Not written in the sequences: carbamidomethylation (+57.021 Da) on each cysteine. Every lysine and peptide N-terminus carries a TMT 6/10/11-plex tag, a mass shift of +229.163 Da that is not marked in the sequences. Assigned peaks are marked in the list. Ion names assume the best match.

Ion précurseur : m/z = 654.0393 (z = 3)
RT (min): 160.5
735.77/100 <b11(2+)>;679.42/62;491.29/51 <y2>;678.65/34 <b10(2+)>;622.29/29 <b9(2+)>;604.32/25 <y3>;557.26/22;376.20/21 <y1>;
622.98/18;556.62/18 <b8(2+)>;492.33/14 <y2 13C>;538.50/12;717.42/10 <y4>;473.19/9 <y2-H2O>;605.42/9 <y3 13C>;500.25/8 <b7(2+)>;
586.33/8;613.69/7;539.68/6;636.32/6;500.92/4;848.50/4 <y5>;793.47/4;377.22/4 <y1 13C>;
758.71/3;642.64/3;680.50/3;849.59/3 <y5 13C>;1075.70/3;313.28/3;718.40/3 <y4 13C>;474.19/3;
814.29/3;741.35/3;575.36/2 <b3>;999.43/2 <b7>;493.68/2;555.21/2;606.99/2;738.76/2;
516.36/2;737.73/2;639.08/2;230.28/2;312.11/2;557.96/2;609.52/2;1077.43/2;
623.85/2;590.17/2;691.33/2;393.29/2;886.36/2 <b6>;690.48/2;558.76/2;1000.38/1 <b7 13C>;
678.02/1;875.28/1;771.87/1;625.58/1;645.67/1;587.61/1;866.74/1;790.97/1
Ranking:
  CNAPVDLLMLLDK	very high, 99%
Mods: only the fixed ones | Calculated mass: 1959.0939 Da | Mass error: +1.1 ppm | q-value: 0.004 | Organism: Paratrimastix pyriformis | Termini: one end was not made by the enzyme | Residues the ladder does not order: C1-A3, P4-D6

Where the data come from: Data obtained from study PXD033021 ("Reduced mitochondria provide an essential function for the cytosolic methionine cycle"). Sample from Paratrimastix pyriformis. Sample conditions: material: cells; tmt channels: differential centrifugation subcellular fractions (LOPIT). Digestion was done with trypsin. Fragmentation by CID; spectra measured on Orbitrap Fusion. Fragment tolerance: 0.5 m/z.